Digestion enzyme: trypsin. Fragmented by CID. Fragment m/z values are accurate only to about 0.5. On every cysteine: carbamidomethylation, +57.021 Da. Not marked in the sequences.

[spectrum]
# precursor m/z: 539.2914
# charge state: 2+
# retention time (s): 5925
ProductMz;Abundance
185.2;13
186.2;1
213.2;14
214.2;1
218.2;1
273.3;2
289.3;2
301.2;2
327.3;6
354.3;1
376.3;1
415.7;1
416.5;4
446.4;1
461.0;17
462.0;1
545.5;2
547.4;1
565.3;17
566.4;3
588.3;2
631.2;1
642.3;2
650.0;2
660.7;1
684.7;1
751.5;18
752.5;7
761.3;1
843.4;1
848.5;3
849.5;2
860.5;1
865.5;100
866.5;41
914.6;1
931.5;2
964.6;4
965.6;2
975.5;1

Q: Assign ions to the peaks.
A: 185.2 -> a2, 213.2 -> b2, 218.2 -> y2, 327.3 -> b3, 565.3 -> y5, 566.4 -> y5 iso1, 642.3 -> b5, 751.5 -> y6, 752.5 -> y6 iso1, 848.5 -> y7-NH3, 849.5 -> y7-NH3 iso1, 860.5 -> b7, 865.5 -> y7, 866.5 -> y7 iso1, 931.5 -> b8, 964.6 -> y8, 965.6 -> y8 iso1

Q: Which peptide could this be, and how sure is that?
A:
  LVNWEFAAK	0.99

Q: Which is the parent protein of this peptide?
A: Superoxide dismutase (B9G79_07175, A0A1Z3N7C8, Bdellovibrio bacteriovorus), residues 181 to 189.

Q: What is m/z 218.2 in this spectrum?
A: It is y2 at m/z 218.2: the last 2 residues (AK), charge 1+.

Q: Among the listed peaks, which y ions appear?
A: y2, y5, y6, y7 and y8.